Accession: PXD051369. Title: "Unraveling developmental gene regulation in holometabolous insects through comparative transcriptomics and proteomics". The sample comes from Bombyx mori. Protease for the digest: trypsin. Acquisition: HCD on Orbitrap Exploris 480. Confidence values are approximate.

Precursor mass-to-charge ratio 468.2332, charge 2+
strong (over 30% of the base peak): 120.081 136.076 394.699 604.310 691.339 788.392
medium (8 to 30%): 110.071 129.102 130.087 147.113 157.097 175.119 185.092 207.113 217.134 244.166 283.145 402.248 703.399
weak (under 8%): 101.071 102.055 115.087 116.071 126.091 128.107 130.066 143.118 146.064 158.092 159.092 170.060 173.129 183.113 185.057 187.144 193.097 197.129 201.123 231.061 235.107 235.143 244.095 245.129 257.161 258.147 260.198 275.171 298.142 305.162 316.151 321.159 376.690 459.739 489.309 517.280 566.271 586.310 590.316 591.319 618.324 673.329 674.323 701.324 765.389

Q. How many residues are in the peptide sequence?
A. Length: 8 residues.

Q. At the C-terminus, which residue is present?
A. Arginine, R.

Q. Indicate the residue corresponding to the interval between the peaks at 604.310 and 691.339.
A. Taking the difference yields 87.029, in agreement with serine (S), residue mass 87.032.

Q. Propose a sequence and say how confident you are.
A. FPSSDNIR (confidence 0.99)

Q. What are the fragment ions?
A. 120.081 [F immonium] | 157.097 [int PS-CO] | 158.092 [y1-NH3] | 175.119 [y1] | 185.092 [int PS] | 217.134 [a2] | 245.129 [b2] | 394.699 [y7²⁺] | 402.248 [y3] | 604.310 [y5] | 673.329 [y6-H2O] | 691.339 [y6] | 788.392 [y7]

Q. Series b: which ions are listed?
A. b2.

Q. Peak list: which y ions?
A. y1, y3, y5, y6 and y7.

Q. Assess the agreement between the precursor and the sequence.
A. Computed m/z 468.2327, giving +1.1 ppm error.